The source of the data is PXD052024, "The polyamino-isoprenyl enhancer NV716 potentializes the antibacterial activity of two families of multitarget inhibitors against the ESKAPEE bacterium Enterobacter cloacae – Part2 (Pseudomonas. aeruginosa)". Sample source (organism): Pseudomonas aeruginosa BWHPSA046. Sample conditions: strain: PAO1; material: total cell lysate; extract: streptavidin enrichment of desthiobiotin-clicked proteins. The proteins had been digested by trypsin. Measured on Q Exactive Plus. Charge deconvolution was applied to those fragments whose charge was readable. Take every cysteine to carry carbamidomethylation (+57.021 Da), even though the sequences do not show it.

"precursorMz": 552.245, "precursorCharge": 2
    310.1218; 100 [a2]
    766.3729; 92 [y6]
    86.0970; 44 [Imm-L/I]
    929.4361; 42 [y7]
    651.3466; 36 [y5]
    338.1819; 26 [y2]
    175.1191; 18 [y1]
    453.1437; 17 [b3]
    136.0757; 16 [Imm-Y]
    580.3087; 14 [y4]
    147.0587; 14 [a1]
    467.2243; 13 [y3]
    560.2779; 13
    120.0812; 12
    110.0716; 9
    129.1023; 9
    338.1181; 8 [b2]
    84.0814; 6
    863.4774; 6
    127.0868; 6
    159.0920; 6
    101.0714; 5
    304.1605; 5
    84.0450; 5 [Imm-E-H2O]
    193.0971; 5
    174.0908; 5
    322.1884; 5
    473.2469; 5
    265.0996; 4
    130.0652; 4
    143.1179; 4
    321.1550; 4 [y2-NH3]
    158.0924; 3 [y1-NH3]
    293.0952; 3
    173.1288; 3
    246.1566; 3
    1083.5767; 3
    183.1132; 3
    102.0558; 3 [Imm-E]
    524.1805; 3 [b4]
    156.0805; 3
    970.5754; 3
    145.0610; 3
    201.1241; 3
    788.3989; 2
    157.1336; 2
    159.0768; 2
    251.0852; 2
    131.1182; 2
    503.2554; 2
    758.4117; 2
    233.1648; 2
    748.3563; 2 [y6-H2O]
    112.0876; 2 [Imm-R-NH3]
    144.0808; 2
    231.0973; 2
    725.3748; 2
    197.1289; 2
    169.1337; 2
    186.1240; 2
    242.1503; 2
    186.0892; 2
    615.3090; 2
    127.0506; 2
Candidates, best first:
1. (carb)-MYDAIEYR, probability 0.85
Elemental formula: C48H70N12O16S; Matched intensity: 73%; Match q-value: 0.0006; From protein: Ornithine carbamoyltransferase, catabolic (arcB, P08308); Position in protein: 101-108; Protein's organism: Pseudomonas aeruginosa; Observed mass: 1102.475 Da